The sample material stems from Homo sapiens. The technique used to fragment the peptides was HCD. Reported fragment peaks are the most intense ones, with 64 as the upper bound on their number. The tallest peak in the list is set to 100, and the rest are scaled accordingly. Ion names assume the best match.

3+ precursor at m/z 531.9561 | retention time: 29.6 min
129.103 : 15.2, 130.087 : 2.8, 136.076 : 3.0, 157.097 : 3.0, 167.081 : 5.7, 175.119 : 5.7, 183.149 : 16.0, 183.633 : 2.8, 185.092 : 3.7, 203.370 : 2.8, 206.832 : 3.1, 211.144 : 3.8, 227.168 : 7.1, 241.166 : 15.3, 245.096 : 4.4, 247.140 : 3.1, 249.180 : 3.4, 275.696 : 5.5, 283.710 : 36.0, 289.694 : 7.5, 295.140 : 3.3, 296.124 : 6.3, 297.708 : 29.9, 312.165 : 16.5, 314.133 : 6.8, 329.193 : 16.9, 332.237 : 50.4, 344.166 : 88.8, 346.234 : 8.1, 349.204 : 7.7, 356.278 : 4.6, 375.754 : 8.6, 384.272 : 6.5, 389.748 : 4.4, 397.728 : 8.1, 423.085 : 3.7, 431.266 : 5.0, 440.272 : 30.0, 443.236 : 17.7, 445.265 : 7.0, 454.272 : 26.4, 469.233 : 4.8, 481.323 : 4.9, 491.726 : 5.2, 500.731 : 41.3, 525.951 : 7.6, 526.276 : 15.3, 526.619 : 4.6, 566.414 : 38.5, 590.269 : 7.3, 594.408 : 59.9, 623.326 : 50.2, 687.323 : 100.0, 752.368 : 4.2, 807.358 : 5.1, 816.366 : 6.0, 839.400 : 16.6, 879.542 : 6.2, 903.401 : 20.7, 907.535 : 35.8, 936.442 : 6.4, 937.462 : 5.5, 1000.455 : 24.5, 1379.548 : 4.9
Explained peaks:
mz,ion
687.323,y6
344.166,y6 2+
594.408,b5
623.326,y6-CH4SO
500.731,y9 2+
566.414,a5
907.535,b8
297.708,b5 2+
454.272,b8 2+
1000.455,y9
903.401,y8
443.236,y4
329.193,y3
839.400,y8-CH4SO
312.165,y3-NH3
183.149,int(PL-CO)
526.276,prec-NH3 3+
241.166,b4 2+
346.234,b6 2+
525.951,prec-H2O 3+
590.269,y5
445.265,b8-H2O 2+
314.133,int(PSE)
384.272,b3
296.124,int(PSE-H2O)
879.542,a8
816.366,y7
175.119,y1
167.081,int(PS-H2O)
491.726,y9-H2O 2+
481.323,b4
356.278,a3
245.096,int(PM(ox))
389.748,b7 2+
752.368,y7-CH4SO
211.144,int(PL)
185.092,int(PS)
157.097,int(PS-CO)
183.633,b3-H2O 2+
Leading candidate: RKVPLPSEPM(ox)NPGR
Est. probability: 99%
Formula: C68H116N22O20S; Calculated mass: 1592.8457 Da; Bond coverage: 10 of 13; Protein: UBX domain-containing protein 11 (UBXN11, Q5T124); Taxon: Homo sapiens; Order not fixed by the main ion series: R1-V3, P12-G13